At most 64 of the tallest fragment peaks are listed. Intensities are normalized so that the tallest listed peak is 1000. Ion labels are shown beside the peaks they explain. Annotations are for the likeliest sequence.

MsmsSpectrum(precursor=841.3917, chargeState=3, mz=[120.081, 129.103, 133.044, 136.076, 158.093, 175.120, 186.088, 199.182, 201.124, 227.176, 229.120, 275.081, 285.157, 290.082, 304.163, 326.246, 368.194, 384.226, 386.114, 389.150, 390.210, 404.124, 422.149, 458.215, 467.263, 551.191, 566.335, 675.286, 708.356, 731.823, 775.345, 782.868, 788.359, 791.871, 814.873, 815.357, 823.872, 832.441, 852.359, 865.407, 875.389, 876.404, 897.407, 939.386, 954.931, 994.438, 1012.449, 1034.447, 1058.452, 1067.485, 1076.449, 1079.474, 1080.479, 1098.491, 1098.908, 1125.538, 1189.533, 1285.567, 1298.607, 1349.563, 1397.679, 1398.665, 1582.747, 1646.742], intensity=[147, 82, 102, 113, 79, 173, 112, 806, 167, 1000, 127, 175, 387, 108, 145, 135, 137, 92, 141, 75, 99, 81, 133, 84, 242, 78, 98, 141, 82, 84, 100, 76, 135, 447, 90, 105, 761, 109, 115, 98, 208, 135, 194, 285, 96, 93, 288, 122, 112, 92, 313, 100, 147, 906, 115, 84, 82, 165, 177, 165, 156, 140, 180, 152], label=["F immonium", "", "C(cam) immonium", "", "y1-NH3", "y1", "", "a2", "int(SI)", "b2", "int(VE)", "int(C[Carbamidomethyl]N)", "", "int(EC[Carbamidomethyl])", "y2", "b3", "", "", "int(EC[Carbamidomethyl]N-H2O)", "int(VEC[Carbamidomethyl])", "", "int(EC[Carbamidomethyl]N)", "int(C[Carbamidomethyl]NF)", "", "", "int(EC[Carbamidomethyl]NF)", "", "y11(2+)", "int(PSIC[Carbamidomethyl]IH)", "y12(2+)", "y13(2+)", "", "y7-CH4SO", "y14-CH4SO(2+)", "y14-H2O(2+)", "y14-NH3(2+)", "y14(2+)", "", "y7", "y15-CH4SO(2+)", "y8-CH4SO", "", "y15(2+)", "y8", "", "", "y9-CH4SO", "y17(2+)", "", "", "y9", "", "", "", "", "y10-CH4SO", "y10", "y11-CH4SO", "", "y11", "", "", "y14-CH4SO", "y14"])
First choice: LLVEC[Carbamidomethyl]NFPSIC[Carbamidomethyl]IHSGM[Oxidation]SQEER, 99%
Chemical formula: C105H168N30O36S3
Theoretical neutral mass: 2521.1400 Da
Mass error: +5.3 ppm
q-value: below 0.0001
Neutral mass: 2521.153 Da
Residues the ladder does not order: C5-N6, G15-E19

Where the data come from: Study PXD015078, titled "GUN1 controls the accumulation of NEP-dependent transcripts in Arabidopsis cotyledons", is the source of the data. Species: Arabidopsis thaliana. Conditions of this sample: strain: Col-0; genotype: wild type; material: seedlings (cotyledons); treatment: none (no lincomycin); time: 6 days after sowing; extract: soluble protein fraction. Proteins were cut into peptides with trypsin. Note that the instrument was Q Exactive.